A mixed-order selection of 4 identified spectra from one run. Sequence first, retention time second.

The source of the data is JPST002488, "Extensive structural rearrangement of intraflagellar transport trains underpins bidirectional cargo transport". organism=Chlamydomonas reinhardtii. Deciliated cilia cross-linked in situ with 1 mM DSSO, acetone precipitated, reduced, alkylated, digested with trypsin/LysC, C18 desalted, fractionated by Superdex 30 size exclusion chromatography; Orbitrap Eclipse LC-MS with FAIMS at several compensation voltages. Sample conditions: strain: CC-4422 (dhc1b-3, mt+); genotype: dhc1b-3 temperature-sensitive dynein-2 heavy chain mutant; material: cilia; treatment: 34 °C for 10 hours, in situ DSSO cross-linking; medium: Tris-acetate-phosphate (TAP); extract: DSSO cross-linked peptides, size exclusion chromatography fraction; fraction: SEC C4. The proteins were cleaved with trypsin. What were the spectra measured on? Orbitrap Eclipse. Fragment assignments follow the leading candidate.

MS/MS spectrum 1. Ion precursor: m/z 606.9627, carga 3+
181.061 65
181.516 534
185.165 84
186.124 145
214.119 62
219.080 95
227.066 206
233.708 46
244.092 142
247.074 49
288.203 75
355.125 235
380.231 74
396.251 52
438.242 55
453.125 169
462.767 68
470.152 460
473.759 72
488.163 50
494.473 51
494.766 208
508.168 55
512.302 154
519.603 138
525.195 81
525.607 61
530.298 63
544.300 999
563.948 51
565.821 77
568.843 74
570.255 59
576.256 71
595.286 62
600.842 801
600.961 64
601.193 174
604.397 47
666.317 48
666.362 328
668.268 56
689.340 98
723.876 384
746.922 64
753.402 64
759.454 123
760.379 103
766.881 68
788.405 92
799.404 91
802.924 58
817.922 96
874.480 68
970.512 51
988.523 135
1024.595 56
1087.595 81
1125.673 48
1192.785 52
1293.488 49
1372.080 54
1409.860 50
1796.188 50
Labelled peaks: 186.124 [int VN-CO], 214.119 [int VN], 219.080 [int DM-CO], 227.066 [b2-H2O], 244.092 [int DQ], 247.074 [int DM], 355.125 [b3-H2O], 380.231 [y6^2+], 462.767 [y8-CH4SO^2+], 470.152 [b4-H2O], 488.163 [b4], 494.766 [y8^2+], 512.302 [y9-CH4SO^2+], 525.607 [y13^3+], 544.300 [y9^2+], 563.948 [y14^3+], 568.843 [y10-CH4SO^2+], 600.842 [y10^2+], 600.961 [precursor-H2O^3+], 601.193 [b5-H2O], 666.362 [y11^2+], 723.876 [y12^2+], 759.454 [y6], 874.480 [y7], 970.512 [y8-H2O], 988.523 [y8], 1087.595 [y9]
Candidate: EDQDMIVNDIRPVM[Oxidation]K
ID confidence: secure, 99%
Recorded at 46.7 min

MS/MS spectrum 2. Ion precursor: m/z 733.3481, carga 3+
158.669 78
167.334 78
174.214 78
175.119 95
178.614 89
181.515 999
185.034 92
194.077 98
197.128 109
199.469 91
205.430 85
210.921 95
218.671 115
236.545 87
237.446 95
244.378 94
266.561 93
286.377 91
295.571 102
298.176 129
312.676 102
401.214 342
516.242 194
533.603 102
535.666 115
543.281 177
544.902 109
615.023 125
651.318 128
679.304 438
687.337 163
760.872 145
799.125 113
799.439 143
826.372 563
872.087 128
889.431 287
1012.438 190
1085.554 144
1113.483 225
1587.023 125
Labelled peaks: 175.119 [y1], 197.128 [int PV], 298.176 [int PVT], 401.214 [y3], 516.242 [y4], 543.281 [b9^2+], 651.318 [b11^2+], 679.304 [y5], 826.372 [y6], 889.431 [b7], 1012.438 [y8], 1085.554 [b9], 1113.483 [y9]
Candidate: FQRPWSSPVTDAFYDPER
ID confidence: secure, 99%
Recorded at 55.3 min

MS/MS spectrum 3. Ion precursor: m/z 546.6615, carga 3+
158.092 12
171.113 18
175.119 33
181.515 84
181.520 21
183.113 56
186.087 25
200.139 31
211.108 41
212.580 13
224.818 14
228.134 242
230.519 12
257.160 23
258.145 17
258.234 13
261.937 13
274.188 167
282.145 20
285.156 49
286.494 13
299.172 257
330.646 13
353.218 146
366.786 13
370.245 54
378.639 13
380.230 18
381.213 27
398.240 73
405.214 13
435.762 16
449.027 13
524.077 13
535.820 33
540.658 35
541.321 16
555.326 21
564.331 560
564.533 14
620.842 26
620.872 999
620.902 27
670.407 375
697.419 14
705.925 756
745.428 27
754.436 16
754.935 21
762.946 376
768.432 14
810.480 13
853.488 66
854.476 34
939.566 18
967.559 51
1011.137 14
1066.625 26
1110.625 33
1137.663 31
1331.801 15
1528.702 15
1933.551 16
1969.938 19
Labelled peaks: 158.092 [y1-NH3], 171.113 [int AV], 175.119 [y1], 186.087 [int NA], 200.139 [a2], 211.108 [b2-NH3], 228.134 [b2], 257.160 [y2-NH3], 258.145 [int LGS], 274.188 [y2], 282.145 [b3-NH3], 285.156 [int NAV], 299.172 [b3], 370.245 [a4], 380.230 [b4-H2O], 381.213 [b4-NH3], 398.240 [b4], 435.762 [y7^2+], 535.820 [y9^2+], 540.658 [precursor-H2O^3+], 555.326 [y10-H2O^2+], 564.331 [y10^2+], 620.872 [y11^2+], 670.407 [y12^2+], 697.419 [y13-NH3^2+], 705.925 [y13^2+], 754.436 [y14-NH3^2+], 754.935 [y14-NH3^2+ M+1], 762.946 [y14^2+], 853.488 [y7-NH3], 1110.625 [y10-NH3]
Candidate: INAVLGSLPTRLEVR
ID confidence: secure, 99%
Recorded at 50.0 min

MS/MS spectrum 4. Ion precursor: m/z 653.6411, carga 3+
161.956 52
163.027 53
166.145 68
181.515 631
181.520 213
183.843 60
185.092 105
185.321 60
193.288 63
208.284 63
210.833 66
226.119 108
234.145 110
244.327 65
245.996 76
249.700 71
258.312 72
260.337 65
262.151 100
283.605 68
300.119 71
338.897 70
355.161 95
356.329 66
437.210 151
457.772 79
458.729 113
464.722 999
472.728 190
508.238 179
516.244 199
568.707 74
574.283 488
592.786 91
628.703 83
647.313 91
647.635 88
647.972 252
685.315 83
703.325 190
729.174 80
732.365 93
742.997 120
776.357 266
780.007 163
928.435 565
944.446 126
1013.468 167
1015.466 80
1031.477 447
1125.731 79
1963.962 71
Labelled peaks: 185.092 [b2], 226.119 [int PQ], 234.145 [y2], 300.119 [b3], 355.161 [int PQE], 437.210 [b8^2+], 464.722 [y8^2+], 472.728 [b9^2+], 508.238 [y9^2+], 516.244 [b10^2+], 574.283 [y5], 647.313 [b6], 647.635 [precursor-H2O^3+], 647.972 [precursor-NH3^3+], 685.315 [y6-H2O], 703.325 [y6], 776.357 [b7], 928.435 [y8], 944.446 [b9], 1013.468 [b10-H2O], 1015.466 [y9], 1031.477 [b10]
Candidate: SPDPHLEPASPQEPQDSK
ID confidence: secure, 99%
Recorded at 20.0 min